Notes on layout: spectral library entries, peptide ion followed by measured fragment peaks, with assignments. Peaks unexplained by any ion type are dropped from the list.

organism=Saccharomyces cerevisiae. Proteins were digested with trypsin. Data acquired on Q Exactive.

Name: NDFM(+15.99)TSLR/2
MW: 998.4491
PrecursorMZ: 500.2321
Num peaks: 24
74.060 20 T immonium
86.097 80 L/I immonium
87.056 49 a1
88.040 90 D immonium
120.081 73 F immonium
158.092 14 y1-NH3
175.118 55 y1
202.081 42 a2
212.065 11 b2-H2O
213.050 10 b2-NH3
230.076 63 b2
288.202 12 y2
359.134 9 b3-H2O
375.233 40 y3
377.144 24 b3
385.694 10 y6 2+
458.272 19 y4-H2O
476.281 100 y4
559.317 59 y5-CH4SO
623.315 69 y5
706.386 71 y6-CH4SO
770.383 43 y6
821.408 12 y7-CH4SO
885.405 13 y7
Posterior probability: 99%

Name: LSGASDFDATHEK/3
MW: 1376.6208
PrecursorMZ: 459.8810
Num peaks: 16
102.055 11 E immonium
110.071 27 H immonium
120.081 52 F immonium
129.102 100 y1-H2O
130.086 26 y1-NH3
147.112 55 y1
173.128 29 a2
183.112 7 b2-H2O
201.123 33 b2
216.097 9 internal-SGA
258.143 6 b3
514.256 7 y4
585.295 11 y5
700.322 16 y6
847.387 9 y7
1049.442 8 y9
Posterior probability: 99%